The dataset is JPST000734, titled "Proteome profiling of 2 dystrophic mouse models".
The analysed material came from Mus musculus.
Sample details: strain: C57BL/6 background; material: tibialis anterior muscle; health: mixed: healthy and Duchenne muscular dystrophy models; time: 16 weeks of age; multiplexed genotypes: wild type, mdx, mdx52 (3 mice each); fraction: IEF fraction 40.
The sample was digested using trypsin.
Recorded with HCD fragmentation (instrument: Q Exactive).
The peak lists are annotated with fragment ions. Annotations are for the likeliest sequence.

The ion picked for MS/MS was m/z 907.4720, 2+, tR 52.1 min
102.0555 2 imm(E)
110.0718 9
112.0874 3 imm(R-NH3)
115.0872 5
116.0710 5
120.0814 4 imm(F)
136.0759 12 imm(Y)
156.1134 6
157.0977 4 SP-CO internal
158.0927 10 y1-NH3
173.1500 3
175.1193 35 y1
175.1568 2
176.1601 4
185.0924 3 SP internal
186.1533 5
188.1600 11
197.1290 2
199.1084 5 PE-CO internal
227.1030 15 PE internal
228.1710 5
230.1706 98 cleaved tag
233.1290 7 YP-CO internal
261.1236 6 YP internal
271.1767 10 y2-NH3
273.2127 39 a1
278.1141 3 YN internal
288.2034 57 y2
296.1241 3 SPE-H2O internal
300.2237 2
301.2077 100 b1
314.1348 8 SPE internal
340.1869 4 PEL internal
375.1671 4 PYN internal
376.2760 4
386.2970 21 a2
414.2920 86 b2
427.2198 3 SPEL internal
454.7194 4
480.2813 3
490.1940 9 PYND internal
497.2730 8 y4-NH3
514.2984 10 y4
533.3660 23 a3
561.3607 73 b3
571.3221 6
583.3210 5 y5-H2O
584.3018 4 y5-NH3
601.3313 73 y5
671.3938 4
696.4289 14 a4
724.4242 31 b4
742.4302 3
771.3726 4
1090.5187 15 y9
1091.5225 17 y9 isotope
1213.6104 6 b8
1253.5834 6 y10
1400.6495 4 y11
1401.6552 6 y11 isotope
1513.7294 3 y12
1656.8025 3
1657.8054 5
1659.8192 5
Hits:
  [TMT6plex]-ALFYPYNDSPELR, probability 99%
Modifications: a TMT 6/10/11-plex tag on the N-terminus; Molecular formula: C82[13C]4H125N18[15N]O24; Calculated mass: 1812.9249 Da; Precursor error: +2.5 ppm; Share of listed intensity explained: 90%; Precursor neutral mass: 1812.929 Da; Stretches of unproven order: P5-D8, P10-E11